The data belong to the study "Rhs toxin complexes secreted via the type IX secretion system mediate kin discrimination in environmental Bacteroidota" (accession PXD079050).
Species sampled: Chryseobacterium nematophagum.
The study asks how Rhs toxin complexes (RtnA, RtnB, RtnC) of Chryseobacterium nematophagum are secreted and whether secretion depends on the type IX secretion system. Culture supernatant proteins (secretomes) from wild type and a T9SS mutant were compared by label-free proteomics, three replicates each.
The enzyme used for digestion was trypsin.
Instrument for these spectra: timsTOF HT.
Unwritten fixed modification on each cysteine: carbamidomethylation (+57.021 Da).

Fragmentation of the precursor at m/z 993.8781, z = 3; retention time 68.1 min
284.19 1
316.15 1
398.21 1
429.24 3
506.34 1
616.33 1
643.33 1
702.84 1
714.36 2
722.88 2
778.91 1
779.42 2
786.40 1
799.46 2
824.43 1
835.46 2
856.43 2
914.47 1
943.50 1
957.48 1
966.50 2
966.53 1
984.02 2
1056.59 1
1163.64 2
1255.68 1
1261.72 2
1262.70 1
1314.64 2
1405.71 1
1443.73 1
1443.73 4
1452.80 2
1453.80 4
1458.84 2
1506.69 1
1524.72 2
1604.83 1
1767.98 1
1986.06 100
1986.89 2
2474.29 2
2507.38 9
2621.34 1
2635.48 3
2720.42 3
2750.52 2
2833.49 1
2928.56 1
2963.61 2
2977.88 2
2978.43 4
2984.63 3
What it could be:
1) TQDKPGQVLPVVITVYEDKSFEFVIK (prob. 90%)
Modified residues: none; Precursor error: +4.0 ppm; Share of listed intensity explained: 13%; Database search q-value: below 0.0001; Stretches of unproven order: T1-Q2, P5-V11, T14-E22
Peak assignments: y4 (506.34), b11 (1163.64), b12 (1262.70), b14-H2O (1458.84), y13 (1604.83), b22 (2474.29), y22 (2507.38), b23 (2621.34), y23 (2635.48), b24 (2720.42), y24 (2750.52), b25 (2833.49)
Probably mixed in: SEVIIKEDLTAAAYAAYR, 2+, precursor 992.52. Ions: y6 (714.36), b7 (799.46), y8 (856.43), y9 (957.48), y12 (1314.64)